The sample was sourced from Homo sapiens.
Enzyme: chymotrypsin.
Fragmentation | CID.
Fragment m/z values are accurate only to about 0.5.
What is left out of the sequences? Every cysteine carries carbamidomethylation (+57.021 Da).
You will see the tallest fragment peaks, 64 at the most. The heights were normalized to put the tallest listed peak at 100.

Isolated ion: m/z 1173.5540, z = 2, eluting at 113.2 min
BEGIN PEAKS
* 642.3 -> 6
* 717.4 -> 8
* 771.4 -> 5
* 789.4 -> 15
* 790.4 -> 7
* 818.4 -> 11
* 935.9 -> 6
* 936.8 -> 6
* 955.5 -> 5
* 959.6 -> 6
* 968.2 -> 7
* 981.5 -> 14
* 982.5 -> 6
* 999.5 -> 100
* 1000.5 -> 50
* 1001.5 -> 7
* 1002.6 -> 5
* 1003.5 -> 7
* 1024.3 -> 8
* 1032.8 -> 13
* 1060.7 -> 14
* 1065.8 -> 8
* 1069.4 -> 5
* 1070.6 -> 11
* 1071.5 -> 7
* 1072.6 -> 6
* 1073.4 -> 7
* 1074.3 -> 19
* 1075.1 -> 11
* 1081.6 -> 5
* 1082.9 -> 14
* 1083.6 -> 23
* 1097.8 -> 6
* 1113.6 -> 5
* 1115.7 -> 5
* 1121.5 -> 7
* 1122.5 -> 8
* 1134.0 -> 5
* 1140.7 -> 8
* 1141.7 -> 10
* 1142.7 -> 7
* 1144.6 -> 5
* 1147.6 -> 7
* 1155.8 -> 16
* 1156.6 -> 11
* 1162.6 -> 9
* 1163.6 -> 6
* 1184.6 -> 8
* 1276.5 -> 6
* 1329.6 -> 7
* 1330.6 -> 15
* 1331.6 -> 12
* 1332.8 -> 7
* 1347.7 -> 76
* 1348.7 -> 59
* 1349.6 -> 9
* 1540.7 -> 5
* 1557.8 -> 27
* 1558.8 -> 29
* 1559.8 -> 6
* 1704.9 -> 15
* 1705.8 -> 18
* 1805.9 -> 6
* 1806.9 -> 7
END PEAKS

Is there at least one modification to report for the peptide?
Negative.

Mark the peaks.
642.3	y(5)
789.4	y(6)
999.5	y(8)
1162.6	y(9)
1276.5	y(10)
1060.7	y(17)^2
955.5	b(8)
1070.6	b(9)
1184.6	b(10)
1347.7	b(11)
1557.8	b(13)
1704.9	b(14)
1805.9	b(15)
1032.8	b(17)^2
771.4	y(6)-18
981.5	y(8)-18
1144.6	y(9)-18
1329.6	b(11)-18
1330.6	b(11)-17
1540.7	b(13)-17
790.4	y(6) iso1
982.5	y(8)-18 iso1
1000.5	y(8) iso1
1071.5	b(9) iso1
1163.6	y(9) iso1
1331.6	b(11)-17 iso1
1348.7	b(11) iso1
1558.8	b(13) iso1
1705.8	b(14) iso1
1806.9	b(15) iso1

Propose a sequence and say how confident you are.
1. IIKIEDENDNYPIFTEETY 0.99

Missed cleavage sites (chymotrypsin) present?
1 found, after F14.

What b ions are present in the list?
b8, b9, b10, b11, b13, b14, b15 and b17.

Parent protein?
Desmocollin-2 (DSC2, Q02487), residues 230 to 248.